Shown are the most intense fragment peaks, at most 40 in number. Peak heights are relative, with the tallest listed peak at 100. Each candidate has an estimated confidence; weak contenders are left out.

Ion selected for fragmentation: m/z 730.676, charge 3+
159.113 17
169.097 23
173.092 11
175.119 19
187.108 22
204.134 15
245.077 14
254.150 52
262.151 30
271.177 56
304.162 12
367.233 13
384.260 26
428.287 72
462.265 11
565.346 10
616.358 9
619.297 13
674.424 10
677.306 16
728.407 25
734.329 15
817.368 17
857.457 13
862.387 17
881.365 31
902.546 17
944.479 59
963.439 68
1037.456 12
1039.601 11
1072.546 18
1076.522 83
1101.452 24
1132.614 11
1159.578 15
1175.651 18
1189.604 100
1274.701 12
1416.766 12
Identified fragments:
428.287,y4
565.346,y5
728.407,y6
857.457,y7
944.479,y8
1072.546,y10
1159.578,y11
169.097,b2
1101.452,b10-NH3
Proposed sequence: APFYNSYSTSGASEYHPALK, good, 90%
Calculated mass: 2189.0065 Da
Intensity explained: 25%
Residues the ladder does not order: A1-P2, F3-T9, G11-A12, P17-K20

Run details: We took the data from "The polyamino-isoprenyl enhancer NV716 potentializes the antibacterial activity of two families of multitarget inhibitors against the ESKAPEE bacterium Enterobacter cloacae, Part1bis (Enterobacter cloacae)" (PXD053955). The sample originates from Enterobacter cloacae. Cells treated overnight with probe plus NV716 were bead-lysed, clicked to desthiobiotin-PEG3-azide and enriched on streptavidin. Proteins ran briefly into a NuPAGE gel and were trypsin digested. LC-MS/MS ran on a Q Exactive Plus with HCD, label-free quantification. Conditions of this sample: strain: ATCC 23355; material: cell lysate; extract: streptavidin enrichment of click-labelled proteins. Digestion was done with trypsin. The peptides were measured on Q Exactive Plus. The software merged each recognised isotope cluster into one peak at charge 1.